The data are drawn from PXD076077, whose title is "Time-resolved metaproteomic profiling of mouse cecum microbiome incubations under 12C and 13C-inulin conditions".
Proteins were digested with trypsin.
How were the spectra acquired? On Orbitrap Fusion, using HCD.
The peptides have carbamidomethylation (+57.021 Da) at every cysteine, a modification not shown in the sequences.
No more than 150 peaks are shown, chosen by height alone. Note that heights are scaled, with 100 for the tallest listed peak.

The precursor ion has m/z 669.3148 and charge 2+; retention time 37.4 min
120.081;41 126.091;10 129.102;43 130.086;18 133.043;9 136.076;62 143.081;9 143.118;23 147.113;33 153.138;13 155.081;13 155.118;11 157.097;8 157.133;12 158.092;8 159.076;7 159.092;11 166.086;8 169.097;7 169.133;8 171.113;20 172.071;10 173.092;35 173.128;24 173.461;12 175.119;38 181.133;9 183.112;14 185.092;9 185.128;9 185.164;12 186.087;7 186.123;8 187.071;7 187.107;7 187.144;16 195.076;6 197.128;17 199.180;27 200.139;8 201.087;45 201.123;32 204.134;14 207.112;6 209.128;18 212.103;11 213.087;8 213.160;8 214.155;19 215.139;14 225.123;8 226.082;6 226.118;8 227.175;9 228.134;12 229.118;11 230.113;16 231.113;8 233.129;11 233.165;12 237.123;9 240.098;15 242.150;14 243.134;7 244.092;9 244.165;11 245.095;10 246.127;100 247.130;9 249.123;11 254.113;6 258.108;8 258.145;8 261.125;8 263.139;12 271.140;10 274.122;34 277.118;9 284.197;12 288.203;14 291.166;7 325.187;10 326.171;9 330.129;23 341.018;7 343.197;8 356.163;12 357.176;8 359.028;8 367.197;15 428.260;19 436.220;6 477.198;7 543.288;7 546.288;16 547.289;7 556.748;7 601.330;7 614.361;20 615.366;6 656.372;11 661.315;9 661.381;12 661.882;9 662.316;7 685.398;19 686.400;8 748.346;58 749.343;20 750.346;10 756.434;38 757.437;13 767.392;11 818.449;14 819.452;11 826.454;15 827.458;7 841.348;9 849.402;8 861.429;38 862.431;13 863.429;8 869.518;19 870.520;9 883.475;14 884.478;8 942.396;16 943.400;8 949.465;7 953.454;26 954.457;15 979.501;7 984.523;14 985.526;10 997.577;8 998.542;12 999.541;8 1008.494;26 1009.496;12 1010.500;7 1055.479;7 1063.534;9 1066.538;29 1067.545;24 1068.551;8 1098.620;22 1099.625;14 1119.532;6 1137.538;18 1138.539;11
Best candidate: AEEFISDEEIR
Confidence in the match: very high, 99%
Mods: none; Elemental formula: C57H88N14O23; Intensity explained: 22%; Precursor neutral mass: 1336.615 Da; Peptide ends: one end was not made by the enzyme
Ions assigned: [(120.081, "Imm-F"), (158.092, "y1-NH3"), (173.092, "a2"), (175.119, "y1"), (201.087, "b2"), (288.203, "y2"), (330.129, "b3"), (477.198, "b4"), (546.288, "y4"), (547.289, "y4 isotope"), (661.315, "y5"), (662.316, "y5 isotope"), (748.346, "y6"), (749.343, "y6 isotope"), (750.346, "y6 2nd isotope"), (861.429, "y7"), (862.431, "y7 isotope"), (863.429, "y7 2nd isotope"), (1008.494, "y8"), (1009.496, "y8 isotope"), (1010.500, "y8 2nd isotope"), (1119.532, "y9-H2O"), (1137.538, "y9"), (1138.539, "y9 isotope")]